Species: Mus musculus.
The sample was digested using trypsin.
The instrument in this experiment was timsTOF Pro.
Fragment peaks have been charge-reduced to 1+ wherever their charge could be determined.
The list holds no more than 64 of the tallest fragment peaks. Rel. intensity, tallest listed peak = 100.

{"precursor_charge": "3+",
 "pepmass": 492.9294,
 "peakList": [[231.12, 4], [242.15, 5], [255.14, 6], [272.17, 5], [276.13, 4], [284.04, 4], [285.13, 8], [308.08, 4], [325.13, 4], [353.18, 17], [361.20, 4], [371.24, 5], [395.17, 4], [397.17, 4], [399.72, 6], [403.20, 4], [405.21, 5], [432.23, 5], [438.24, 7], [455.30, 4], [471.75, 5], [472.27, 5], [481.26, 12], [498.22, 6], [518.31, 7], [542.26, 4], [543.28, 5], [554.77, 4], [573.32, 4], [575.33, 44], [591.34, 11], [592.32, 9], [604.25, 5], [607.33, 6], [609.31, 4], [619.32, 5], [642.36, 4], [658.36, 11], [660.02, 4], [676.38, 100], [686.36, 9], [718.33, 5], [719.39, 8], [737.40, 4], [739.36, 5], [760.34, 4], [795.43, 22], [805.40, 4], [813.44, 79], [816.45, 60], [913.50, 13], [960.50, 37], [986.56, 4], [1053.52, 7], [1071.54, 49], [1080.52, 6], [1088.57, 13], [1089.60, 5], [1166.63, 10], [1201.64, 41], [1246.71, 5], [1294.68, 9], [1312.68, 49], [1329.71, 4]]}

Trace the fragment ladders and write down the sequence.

With m/z 492.9294 and charge 3+, the precursor has a neutral mass of 1475.766 Da.

Take water plus a proton (19.018) as the start and read the y series from the C-terminus:
y2 272.17: +253.15 = a gap (could be P + R, in either order)
y3 371.24: +99.07 = V
y4 518.31: +147.07 = F
y5 575.33: +57.02 = G
y6 676.38: +101.05 = T
y7 813.44: +137.06 = H
y8 960.50: +147.06 = F
y9 1088.57: +128.07 = Q
y10 1201.64: +113.07 = L/I
y11 1329.71: +128.07 = Q
From the last y ion to the whole peptide (MH+): 147.06 = F

That gives FQLQFHTGFV[gap 253.15]; these steps do not settle the rest. Each L may be isoleucine.

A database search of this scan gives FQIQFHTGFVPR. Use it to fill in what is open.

- PR: calculated 253.154, observed 253.15
Total: 1475.767 Da calculated, 1475.766 Da from the precursor.

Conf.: confident, 99%
Fragment annotation: 242.15 [internal-QI]; 255.14 [y2-NH3]; 272.17 [y2]; 276.13 [b2]; 285.13 [internal-FH]; 371.24 [y3]; 405.21 [internal-TGFV]; 471.75 [y8-H2O^2]; 518.31 [y4]; 575.33 [y5]; 592.32 [y10-H2O^2]; 658.36 [y6-H2O]; 676.38 [y6]; 795.43 [y7-H2O]; 813.44 [y7]; 960.50 [y8]; 1071.54 [y9-NH3]; 1088.57 [y9]; 1201.64 [y10]; 1312.68 [y11-NH3]; 1329.71 [y11]